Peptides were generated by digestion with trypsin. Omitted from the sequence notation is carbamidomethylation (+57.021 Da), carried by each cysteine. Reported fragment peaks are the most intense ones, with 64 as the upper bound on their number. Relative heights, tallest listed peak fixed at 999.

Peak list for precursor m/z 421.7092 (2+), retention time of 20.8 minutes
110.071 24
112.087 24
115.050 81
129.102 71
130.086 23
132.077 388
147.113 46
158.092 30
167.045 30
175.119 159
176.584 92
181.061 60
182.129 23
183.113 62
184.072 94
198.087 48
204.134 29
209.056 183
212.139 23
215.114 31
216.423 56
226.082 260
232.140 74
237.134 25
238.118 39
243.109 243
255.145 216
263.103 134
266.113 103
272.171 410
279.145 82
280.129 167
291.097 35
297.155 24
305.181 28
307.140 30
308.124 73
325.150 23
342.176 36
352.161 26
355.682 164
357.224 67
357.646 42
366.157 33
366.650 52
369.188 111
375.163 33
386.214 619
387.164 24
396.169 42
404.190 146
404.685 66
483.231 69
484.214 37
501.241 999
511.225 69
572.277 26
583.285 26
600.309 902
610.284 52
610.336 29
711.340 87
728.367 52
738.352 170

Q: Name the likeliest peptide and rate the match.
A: NQVDNPR [confident]

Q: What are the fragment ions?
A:
y1	175.119
y2	272.171
y3	386.214
y4	501.241
y5	600.309
y6	728.367
b2	243.109
b3	342.176
y1-NH3	158.092
y2-NH3	255.145
y3-NH3	369.188
y4-H2O	483.231
y4-NH3	484.214
y5-NH3	583.285
y6-NH3	711.340
y6-H2O++	355.682
b2-NH3	226.082
b3-NH3	325.150
a2	215.114
imm. R-NH3	112.087

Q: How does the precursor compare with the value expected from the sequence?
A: Calculated m/z 421.7094 implies an error of -0.5 ppm.

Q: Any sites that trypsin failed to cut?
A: The peptide contains none.